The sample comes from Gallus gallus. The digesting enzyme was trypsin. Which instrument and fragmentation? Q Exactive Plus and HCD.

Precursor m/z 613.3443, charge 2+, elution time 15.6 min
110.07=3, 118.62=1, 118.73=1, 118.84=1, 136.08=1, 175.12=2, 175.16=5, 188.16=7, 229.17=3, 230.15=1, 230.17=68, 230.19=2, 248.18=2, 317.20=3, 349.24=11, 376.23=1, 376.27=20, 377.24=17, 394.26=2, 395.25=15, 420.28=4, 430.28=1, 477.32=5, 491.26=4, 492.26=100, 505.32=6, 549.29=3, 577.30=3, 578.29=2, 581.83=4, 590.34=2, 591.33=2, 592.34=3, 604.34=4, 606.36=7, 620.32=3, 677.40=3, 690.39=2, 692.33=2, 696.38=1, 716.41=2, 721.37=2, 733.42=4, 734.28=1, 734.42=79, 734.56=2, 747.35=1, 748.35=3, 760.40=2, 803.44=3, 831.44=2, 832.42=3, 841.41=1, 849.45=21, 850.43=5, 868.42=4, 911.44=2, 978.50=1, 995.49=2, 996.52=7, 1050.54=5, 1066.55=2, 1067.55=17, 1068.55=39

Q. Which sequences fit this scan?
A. (+229.16)-FN(+0.98)GATEK(+229.16) (0.99)

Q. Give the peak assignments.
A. 492.26 b2, 734.42 y5, 230.17 intact tag, 849.45 y6, 376.27 y1, 377.24 b1, 349.24 a1, 606.36 y3, 505.32 y2, 604.34 p-H2O++, 677.40 y4, 549.29 b3, 832.42 y6-NH3, 831.44 y6-H2O, 721.37 b5, 716.41 y5-H2O